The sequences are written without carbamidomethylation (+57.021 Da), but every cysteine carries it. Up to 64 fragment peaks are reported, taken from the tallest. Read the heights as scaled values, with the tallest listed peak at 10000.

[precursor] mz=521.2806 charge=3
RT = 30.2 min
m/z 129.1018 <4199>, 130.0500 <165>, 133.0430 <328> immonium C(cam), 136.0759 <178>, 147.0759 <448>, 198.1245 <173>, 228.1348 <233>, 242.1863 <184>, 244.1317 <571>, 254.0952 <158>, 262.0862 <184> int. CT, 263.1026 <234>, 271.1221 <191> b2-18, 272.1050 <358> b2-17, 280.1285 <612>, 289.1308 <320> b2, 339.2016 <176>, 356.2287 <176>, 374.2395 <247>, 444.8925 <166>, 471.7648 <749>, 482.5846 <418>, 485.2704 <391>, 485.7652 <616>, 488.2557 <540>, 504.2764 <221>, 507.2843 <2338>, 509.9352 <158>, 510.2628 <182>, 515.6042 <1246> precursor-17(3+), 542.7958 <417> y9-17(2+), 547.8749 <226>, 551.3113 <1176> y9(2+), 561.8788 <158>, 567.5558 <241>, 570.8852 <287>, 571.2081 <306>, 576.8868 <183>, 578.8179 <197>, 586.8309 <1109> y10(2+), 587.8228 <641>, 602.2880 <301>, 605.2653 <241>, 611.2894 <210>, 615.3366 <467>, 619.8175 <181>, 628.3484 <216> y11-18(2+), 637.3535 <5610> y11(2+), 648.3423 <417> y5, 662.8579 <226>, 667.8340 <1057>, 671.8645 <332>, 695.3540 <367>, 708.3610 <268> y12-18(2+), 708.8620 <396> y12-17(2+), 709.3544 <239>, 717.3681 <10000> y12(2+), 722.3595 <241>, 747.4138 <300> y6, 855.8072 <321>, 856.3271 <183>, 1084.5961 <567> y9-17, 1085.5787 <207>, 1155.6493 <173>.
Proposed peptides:
* KCTAPTRVTCRLV: very strong, 99%
Intensity explained: 53%; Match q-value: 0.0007; Protein's organism: Homo sapiens; Neutral mass: 1560.820 Da; Order taken from the database: P5-R7, T9-V13

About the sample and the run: Material from Homo sapiens was analysed. Sample conditions: material: frontal cortex; clinical group: Alzheimer's disease. enzyme=Lys-N. The instrument in this experiment was Orbitrap Eclipse; ions were fragmented by HCD.